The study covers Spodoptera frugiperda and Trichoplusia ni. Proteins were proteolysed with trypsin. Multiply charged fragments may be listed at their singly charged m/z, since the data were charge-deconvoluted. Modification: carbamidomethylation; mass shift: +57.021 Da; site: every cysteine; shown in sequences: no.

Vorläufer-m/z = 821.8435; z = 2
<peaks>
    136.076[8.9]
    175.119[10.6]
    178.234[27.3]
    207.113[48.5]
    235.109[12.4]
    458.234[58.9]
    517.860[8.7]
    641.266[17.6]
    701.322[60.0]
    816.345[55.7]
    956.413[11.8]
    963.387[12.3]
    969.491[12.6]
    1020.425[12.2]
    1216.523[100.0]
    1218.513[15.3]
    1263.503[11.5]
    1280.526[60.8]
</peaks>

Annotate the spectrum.
  136.076 imm. Y
  175.119 y1
  207.113 a2
  235.109 b2
  458.234 y4
  701.322 y7
  816.345 y8
  956.413 y10-CH4SO
  963.387 y9
  1020.425 y10
  1216.523 y12-CH4SO
  1218.513 b12-CH4SO
  1263.503 y12-NH3
  1280.526 y12

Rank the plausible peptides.
#1 SFQPYGM[Oxidation]N[Deamidated]GGEPGER (confidence 0.99)

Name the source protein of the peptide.
5-oxoprolinase (LOC113494140, A0A7E5VIG4, Trichoplusia ni), residues 1204 to 1218.

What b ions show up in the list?
b2.